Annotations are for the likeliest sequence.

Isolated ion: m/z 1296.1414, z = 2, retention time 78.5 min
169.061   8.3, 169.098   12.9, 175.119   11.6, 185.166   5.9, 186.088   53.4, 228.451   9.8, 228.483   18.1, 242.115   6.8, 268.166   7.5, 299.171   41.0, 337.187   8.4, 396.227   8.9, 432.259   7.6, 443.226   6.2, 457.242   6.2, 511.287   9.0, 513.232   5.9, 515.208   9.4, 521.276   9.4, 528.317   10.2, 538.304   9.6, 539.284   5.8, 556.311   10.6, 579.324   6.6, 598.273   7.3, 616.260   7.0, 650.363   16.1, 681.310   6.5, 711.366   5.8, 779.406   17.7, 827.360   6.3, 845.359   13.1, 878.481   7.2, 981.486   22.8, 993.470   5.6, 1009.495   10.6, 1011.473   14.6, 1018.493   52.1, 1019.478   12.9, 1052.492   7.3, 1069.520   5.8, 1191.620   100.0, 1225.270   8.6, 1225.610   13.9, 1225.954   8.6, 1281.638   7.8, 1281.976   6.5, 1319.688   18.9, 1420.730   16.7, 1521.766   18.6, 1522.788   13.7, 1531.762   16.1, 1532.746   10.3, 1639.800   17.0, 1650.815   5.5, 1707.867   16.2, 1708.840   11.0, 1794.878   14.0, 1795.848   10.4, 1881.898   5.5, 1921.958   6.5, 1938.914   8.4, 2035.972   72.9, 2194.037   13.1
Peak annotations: 175.12 is y(1), 432.26 is y(4), 579.32 is y(5), 650.36 is y(6), 779.41 is y(7), 878.48 is y(8), 981.49 is y(9), 1191.62 is y(11), 1319.69 is y(12), 1420.73 is y(13), 1521.77 is y(14), 1650.82 is y(15), 1707.87 is y(16), 1794.88 is y(17), 1881.90 is y(18), 1938.91 is y(19), 2035.97 is y(20), 1018.49 is y(20)++, 2194.04 is y(22), 186.09 is b(2), 299.17 is b(3), 556.31 is b(6), 1009.50 is y(20)-H2O++, 169.06 is b(2)-NH3, 538.30 is b(6)-H2O, 539.28 is b(6)-NH3, 1052.49 is b(12)-H2O, 1795.85 is b(19)-NH3, 528.32 is a(6), 242.12 is int PGS, 515.21 is int PGSSGE
First choice: GQIVGTPGSSGETTQPICVEAFSGLR
Confidence: 0.99
Lower-ranked matches: none
Chemical formula: C110H179N31O39S | Theoretical neutral mass: 2590.2697 Da | Error: -0.6 ppm | Explained intensity: 66% | Cleavages seen: 20 of 25 | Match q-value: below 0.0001 | Protein match: Protein MCM10 homolog (MCM10, Q7L590) | Protein positions: 229-254 | Neutral mass: 2590.268 Da

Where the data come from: The sample is from Homo sapiens. Nuclear extracts (5 mg) immunoprecipitated with mNeonGreen-Trap magnetic agarose beads, on-bead trypsin/LysC digestion, C18 StageTip desalting; label-free nanoLC-MS/MS on Orbitrap Exploris 480. Conditions of this sample: strain: HEK-293T; material: nuclear extract; extract: mNeonGreen-Trap immunoprecipitation. Protein cleavage by trypsin. The instrument in this experiment was Orbitrap Exploris 480; ions were fragmented by HCD.